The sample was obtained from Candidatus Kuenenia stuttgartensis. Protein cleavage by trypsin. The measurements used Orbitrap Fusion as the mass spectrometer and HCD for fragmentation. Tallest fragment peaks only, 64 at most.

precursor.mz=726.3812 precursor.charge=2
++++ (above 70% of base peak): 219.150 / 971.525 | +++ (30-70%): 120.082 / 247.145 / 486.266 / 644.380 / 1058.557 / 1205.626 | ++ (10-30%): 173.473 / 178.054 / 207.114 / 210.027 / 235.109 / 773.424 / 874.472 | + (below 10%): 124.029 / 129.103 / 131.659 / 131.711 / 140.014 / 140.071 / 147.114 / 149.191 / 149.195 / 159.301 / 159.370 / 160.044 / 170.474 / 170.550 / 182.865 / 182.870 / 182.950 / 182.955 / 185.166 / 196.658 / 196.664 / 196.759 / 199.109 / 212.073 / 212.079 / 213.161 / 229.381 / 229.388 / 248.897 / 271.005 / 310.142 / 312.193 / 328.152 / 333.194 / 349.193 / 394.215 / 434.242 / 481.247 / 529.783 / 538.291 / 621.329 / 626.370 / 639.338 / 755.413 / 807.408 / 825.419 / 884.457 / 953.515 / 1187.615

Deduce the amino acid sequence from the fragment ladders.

The precursor is at m/z 726.3812, its charge is 2+, and its neutral mass is 1450.748 Da.

The y ladder begins at 19.018 (water plus a proton) and is read from the C-terminus:
y1 147.114: +128.096 = K
y2 333.194: +186.080 = W
y3 434.242: +101.048 = T
y5 644.380: +210.138 = possibly L/I + P
y6 773.424: +129.044 = E
y7 874.472: +101.048 = T
y8 971.525: +97.053 = P
y9 1058.557: +87.032 = S
y10 1205.626: +147.069 = F
Subtracting the last y ion from MH+: 246.13 = possibly F + V

In the b series, reading runs from the N-terminus and begins at a proton (1.007):
b2 247.145: +246.138 = possibly F + V
b3 394.215: +147.070 = F
b4 481.247: +87.032 = S

These singly charged ions give only part of the sequence: <246.138>FSPTE<210.138>TWK.

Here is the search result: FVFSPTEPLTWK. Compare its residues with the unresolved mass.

FV accounts for the 246.138 gap (calc. 246.137).
PL accounts for the 210.138 gap (calc. 210.137).
Total: 1450.750 Da calculated, 1450.748 Da from the precursor.

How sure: 0.99
Fragment annotation: a2 (219.150) | y8 (971.525) | imm. F (120.082) | y5 (644.380) | b2 (247.145) | y10 (1205.626) | y9 (1058.557) | y8^2 (486.266) | y7 (874.472) | internal FS (235.109) | y6 (773.424) | internal FS-28 (207.114) | y3 (434.242) | b3 (394.215) | y2 (333.194) | internal PTE (328.152) | y5-18 (626.370) | internal PTE-18 (310.142) | internal PTEPLT (639.338) | y8-18 (953.515) | y6-18 (755.413) | internal PLT (312.193) | y1 (147.114) | internal PTEPL (538.291) | b4 (481.247) | y1-18 (129.103) | internal PT (199.109) | y9^2 (529.783) | y10-18 (1187.615)